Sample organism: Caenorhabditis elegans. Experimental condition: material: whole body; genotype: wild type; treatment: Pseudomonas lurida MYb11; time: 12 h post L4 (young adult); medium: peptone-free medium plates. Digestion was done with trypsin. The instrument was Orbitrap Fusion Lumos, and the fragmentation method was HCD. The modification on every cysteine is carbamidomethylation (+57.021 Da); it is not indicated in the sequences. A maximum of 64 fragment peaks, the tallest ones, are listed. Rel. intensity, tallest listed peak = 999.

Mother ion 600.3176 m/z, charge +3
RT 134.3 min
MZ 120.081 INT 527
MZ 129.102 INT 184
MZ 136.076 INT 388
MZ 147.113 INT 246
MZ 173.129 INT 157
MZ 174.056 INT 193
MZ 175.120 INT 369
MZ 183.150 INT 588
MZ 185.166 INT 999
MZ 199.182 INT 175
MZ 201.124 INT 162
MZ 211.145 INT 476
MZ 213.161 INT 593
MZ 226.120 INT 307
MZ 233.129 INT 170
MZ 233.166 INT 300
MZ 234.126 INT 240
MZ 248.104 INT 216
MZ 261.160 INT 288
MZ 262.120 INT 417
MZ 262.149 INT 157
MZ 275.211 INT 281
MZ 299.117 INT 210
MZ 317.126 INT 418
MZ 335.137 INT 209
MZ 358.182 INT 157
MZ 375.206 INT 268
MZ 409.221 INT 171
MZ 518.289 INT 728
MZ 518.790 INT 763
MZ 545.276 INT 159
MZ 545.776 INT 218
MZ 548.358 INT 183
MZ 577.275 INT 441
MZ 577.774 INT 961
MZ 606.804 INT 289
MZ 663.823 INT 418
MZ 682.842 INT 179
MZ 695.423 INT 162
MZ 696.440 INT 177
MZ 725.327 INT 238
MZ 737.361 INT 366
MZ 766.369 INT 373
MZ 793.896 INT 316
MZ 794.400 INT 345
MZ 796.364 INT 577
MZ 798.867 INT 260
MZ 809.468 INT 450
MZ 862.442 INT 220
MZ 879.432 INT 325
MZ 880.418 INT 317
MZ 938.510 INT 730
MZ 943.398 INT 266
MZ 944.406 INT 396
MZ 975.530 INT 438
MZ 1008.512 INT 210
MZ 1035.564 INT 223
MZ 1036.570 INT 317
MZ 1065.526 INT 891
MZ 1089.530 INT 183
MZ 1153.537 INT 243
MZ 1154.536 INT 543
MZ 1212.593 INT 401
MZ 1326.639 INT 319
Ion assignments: 120.081 (imm F), 129.102 (y1-18), 147.113 (y1), 185.166 (a2), 213.161 (b2), 275.211 (y2), 375.206 (internal LFN), 606.804 (y10(2+)), 663.823 (y11(2+)), 737.361 (y12(2+)), 793.896 (y13(2+)), 794.400 (y13(2+) M+1), 862.442 (y7-17), 1008.512 (y8), 1065.526 (y9), 1212.593 (y10), 1326.639 (y11)
First choice: VLLFNFGENDFEVKK
Certainty: 99%
Mods: none | Formula: C85H127N19O24 | Intensity explained: 31% | Bond coverage: 8 of 14 | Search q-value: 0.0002 | From protein: dUTP diphosphatase (dut-1, G5EET2) | Protein's organism: Caenorhabditis elegans | Measured neutral mass: 1797.931 Da | Residues the ladder does not order: V1-L2, E8-V13